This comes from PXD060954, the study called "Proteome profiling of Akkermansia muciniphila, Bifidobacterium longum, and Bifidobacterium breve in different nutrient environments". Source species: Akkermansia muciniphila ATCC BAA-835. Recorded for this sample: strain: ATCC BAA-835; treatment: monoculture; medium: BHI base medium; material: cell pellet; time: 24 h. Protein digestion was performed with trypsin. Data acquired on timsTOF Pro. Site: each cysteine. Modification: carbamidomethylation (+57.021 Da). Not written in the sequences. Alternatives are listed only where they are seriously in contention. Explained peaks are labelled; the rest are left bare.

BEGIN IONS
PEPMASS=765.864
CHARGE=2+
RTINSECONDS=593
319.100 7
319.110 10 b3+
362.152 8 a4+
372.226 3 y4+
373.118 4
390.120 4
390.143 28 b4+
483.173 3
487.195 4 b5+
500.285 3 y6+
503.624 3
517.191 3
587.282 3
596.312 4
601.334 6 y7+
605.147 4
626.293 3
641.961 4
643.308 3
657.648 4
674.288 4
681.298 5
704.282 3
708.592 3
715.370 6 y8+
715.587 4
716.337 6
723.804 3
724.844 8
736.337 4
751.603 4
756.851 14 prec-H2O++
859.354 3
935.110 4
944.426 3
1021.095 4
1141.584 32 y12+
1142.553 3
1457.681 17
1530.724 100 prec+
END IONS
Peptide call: CTGAPSEINTGAPAGK
How sure: high
Other candidates: none close
Modifications: only the fixed ones
Bond coverage: 7 of 15
Measured neutral mass: 1529.713 Da
Cleavage: one end was not made by the enzyme